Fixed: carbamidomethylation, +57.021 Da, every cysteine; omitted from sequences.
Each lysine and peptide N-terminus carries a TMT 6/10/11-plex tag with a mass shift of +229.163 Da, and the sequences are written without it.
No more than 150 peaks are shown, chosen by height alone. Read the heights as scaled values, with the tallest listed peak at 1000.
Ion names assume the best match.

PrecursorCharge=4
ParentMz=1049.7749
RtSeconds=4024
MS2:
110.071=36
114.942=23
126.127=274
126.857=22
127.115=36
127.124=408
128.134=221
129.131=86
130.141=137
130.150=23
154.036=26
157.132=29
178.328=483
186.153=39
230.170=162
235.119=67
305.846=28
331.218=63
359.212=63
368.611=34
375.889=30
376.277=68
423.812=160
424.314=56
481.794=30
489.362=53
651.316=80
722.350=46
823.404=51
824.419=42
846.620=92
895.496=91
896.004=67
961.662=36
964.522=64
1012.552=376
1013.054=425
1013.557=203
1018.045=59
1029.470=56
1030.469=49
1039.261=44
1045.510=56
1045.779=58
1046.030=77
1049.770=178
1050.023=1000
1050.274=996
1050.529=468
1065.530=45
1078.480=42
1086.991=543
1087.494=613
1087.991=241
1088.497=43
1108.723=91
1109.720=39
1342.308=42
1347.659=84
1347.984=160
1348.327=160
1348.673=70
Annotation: b14++ isotope 1087.494, b14++ 1086.991, y13++ isotope 1013.054, reporter ion 127.124, y13++ 1012.552, reporter ion 126.127, b14++ 2nd isotope 1087.991, reporter ion 128.134, y13++ 2nd isotope 1013.557, parent++++ 1049.770, whole tag 230.170, y3++ 423.812, reporter ion 130.141, y3 846.620, y5 1108.723, y11++ 895.496, reporter ion 129.131, b3 651.316, y1 376.277, internal PH 235.119, y11++ isotope 896.004, b1 359.212, a1 331.218, y3++ isotope 424.314, parent-NH3++++ 1045.510, b13++ 1029.470, y2 489.362, b5 823.404, b4 722.350, b7 1065.530, b14++ 3rd isotope 1088.497, b14-NH3++ 1078.480, y5 isotope 1109.720, immonium H 110.071, y4 961.662
Ranked matches: {"EYEATLEECCAKDDPHACYSTVFDKLK": "99%"}
Modified residues: only the fixed ones | Formula: C172[13C]16H291N39[15N]4O58S3 | Error: -0.4 ppm | Matched intensity: 56% | From protein: Albumin (ALB, P02769) | Position in protein: 375-401 | Organism: Bos taurus | Order not shown by the fragments: Y2-E3, L6-E7, E8-D13, P15-H16, A17-V22

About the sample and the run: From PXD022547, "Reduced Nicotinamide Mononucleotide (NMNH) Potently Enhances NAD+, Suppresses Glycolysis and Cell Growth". The sample material stems from Homo sapiens. Sample details: material: cultured cells. Digest: trypsin. Instrument = Orbitrap Fusion Lumos; fragmentation = HCD.